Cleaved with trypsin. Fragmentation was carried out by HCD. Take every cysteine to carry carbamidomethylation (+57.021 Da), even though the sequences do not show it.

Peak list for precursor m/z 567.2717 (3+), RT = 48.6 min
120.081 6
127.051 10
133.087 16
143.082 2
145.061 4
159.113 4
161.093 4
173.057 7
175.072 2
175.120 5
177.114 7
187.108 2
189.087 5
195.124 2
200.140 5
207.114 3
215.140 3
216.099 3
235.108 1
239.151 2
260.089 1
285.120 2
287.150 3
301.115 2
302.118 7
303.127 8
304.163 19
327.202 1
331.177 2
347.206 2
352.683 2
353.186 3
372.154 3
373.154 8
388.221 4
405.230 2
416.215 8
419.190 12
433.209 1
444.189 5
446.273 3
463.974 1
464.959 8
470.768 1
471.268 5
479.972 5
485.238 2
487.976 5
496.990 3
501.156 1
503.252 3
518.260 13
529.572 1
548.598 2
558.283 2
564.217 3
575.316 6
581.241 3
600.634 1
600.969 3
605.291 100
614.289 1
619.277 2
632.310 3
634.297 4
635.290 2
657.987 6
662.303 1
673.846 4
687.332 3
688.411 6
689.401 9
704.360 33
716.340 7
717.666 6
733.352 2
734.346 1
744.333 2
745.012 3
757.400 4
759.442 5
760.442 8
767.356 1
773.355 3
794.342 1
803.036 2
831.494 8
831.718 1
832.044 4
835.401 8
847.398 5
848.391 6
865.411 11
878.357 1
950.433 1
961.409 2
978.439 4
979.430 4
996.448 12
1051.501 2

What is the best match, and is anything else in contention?
1) STNISFTNMVSVDER (firm, 99%)

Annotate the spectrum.
- y1, 175.120
- y2, 304.163
- y3, 419.190
- y4, 518.260
- y5, 605.291
- y6, 704.360
- y6^2, 352.683
- y7, 835.401
- b2, 189.087
- b3, 303.127
- b4, 416.215
- b5, 503.252
- b8, 865.411
- b9, 996.448
- y6-NH3, 687.332
- b3-H2O, 285.120
- b5-H2O, 485.238
- b6-H2O, 632.310
- b7-H2O, 733.352
- b8-H2O, 847.398
- b9-H2O, 978.439
- b9-NH3, 979.430
- a2, 161.093
- a4, 388.221
- internal VS-CO, 159.113
- internal VS, 187.108
- internal SF-CO, 207.114
- internal TN, 216.099
- internal SF, 235.108
- imm F, 120.081

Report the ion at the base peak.
Identity of m/z 605.291: y5 - the last 5 residues (SVDER), charge 1+.

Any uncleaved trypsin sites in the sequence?
No site was missed.